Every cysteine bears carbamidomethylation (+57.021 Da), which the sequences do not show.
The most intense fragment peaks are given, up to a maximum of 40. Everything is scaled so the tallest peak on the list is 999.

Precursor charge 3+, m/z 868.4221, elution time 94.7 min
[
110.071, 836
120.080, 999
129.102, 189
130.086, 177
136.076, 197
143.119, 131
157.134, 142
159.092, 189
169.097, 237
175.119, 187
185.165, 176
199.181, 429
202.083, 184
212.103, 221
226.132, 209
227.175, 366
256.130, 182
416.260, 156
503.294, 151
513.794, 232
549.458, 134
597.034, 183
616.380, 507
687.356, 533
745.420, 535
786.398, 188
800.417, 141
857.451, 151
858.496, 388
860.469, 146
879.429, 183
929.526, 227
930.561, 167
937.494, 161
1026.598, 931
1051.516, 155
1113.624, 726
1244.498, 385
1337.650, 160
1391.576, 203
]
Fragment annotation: [(120.080, "immonium F"), (169.097, "internal PA"), (175.119, "y1"), (256.130, "internal SPA"), (416.260, "y4"), (503.294, "y5"), (513.794, "y10++"), (616.380, "y6"), (745.420, "y7"), (786.398, "y15-H2O++"), (858.496, "y8"), (929.526, "y9"), (1026.598, "y10"), (1113.624, "y11"), (1244.498, "b12"), (1391.576, "b13")]
Top hit: GQGDLELEDGDDFVSPALELSGALR
Assignment confidence: very likely
PTMs: none; Molecular formula: C111H175N29O43; Precursor mass error: +1.8 ppm; Bonds covered: 11 of 24; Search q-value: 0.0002; From protein: Nidogen-1 (NID1, P14543); Residues: 40-64; Protein's organism: Homo sapiens; Measured neutral mass: 2602.244 Da; Peptide ends: one end was not made by the enzyme

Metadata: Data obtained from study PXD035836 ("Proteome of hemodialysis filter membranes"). Taxonomy: Homo sapiens. Experimental condition: material: hemodialysis membrane eluate; clinical group: end stage renal disease; treatment: hemodialysis; extract: chaotropic buffer elution; time: day 9; method: Orbitrap Exploris 480 with FAIMS. Digested with trypsin. The experiment used HCD for fragmentation.